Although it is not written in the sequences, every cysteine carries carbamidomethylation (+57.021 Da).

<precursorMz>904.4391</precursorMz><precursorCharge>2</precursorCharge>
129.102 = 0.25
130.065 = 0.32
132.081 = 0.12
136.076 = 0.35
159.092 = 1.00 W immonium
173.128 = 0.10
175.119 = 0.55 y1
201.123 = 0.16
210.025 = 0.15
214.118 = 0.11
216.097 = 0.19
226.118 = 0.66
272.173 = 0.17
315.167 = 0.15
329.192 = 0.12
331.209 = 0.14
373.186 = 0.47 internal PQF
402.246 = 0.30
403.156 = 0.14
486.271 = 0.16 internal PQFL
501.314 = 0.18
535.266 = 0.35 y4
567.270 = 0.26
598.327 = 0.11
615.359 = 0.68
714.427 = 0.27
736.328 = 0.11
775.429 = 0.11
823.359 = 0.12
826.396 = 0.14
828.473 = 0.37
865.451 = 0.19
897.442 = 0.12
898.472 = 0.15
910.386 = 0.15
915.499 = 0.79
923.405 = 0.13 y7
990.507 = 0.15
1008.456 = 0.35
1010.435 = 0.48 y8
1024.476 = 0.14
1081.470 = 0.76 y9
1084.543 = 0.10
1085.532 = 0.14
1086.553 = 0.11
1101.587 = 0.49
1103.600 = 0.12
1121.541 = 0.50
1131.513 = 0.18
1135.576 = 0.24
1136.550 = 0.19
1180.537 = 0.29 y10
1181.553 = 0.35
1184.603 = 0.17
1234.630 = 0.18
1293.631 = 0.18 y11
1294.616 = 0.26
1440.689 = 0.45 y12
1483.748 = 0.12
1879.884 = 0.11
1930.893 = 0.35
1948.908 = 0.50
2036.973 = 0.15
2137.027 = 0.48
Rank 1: AAPQFLVASSWDCTVR (confidence 99%)
Modified residues: only the fixed ones
Elemental formula: C80H122N22O24S
Precursor mass error: -4.8 ppm
Intensity explained: 28%
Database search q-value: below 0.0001
Species: Schistosoma mansoni
Precursor neutral mass: 1806.864 Da

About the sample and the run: The material is from Schistosoma mansoni. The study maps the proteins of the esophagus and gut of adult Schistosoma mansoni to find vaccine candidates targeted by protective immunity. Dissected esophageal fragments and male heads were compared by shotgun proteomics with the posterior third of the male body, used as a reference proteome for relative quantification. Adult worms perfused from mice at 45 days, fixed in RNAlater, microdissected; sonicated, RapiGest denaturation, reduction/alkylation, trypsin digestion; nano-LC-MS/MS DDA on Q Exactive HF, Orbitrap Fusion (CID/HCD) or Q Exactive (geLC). Sample conditions: material: male head; time: adult, 45 days after mouse infection; sex: male. The protease here was trypsin.